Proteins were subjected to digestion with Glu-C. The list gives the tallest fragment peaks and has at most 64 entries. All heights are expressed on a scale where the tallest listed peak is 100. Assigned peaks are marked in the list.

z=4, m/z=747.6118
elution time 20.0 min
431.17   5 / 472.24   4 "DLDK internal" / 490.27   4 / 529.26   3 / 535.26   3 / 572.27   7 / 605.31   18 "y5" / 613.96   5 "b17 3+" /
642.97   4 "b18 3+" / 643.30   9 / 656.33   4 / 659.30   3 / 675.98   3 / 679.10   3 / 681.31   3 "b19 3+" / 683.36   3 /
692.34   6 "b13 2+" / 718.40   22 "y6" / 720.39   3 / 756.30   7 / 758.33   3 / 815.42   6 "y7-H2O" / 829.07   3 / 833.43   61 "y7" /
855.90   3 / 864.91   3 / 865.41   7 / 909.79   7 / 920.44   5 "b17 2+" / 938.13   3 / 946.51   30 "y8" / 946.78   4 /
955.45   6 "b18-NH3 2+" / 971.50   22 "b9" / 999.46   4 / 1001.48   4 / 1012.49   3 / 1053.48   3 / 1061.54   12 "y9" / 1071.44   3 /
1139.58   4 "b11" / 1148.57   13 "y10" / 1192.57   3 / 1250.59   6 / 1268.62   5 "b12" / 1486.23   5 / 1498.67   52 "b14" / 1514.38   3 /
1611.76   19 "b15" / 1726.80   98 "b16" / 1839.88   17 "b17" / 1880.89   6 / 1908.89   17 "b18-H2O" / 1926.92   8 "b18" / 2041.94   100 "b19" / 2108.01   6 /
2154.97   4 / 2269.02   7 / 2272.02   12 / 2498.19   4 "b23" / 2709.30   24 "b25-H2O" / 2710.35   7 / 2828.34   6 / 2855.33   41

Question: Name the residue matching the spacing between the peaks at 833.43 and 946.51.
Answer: Delta = 113.08; match: leucine or isoleucine (L/I) (residue mass 113.08).

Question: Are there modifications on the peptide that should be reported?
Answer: No, there is none to report.

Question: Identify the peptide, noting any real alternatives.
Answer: {"KWDGKDGALPAEDDIDLSDIDLDKTEL": "99%"}

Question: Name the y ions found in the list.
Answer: y5, y6, y7, y8, y9 and y10.

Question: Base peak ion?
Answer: m/z: 2041.94 | Ion: b19 | Description: the first 19 residues (KWDGKDGALPAEDDIDLSD), charge 1+

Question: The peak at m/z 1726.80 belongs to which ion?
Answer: The peak at m/z 1726.80 belongs to b16, i.e. the first 16 residues (KWDGKDGALPAEDDID), charge 1+.